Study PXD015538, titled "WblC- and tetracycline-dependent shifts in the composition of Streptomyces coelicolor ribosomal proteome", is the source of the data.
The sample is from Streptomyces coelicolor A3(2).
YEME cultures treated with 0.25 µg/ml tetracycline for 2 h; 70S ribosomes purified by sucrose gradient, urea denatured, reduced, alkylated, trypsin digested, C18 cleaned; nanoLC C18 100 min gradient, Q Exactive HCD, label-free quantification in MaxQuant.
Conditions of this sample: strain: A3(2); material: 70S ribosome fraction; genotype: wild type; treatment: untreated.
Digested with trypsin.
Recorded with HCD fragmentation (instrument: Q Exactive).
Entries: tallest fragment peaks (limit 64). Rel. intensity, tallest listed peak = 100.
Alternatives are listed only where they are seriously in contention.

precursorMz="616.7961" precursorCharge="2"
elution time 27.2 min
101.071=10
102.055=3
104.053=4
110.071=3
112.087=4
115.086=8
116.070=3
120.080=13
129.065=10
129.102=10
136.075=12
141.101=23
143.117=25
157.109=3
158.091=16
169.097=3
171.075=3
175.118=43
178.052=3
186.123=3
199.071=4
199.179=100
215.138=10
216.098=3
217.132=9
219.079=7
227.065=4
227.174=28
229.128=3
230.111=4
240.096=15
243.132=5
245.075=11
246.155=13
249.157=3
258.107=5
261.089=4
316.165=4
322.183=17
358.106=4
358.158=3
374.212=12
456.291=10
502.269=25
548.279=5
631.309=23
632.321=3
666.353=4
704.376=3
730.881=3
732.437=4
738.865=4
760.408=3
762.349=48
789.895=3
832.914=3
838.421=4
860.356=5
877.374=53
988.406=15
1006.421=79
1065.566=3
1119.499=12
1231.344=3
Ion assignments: 175.118 y(1) +R, 246.155 y(2) +A, 374.212 y(3) +Q, 502.269 y(4) +Q, 631.309 y(5) +E, 316.165 y(5)²⁺, 762.349 y(6) +M, 877.374 y(7) +D, 1006.421 y(8) +E, 1119.499 y(9) +L, 227.174 b(2) +LL, 157.109 y(1)-H2O, 158.091 y(1)-NH3, 229.128 y(2)-NH3, 860.356 y(7)-NH3, 988.406 y(8)-H2O, 199.179 a(2), 215.138 int LE-CO, 227.065 int ED-H2O, 230.111 int EQ-CO, 240.096 int EQ-H2O, 243.132 int LE, 245.075 int ED, 258.107 int EQ, 261.089 int ME, 358.158 int LED, 101.071 imm. Q, 102.055 imm. E, 104.053 imm. M, 112.087 imm. R-NH3
Likeliest peptide: LLEDMEQQAR, 99%
Elemental formula: C50H85N15O19S | Precursor error: -7.3 ppm | Explained intensity: 72% | Bond coverage: 9 of 9 | Order not shown by the fragments: none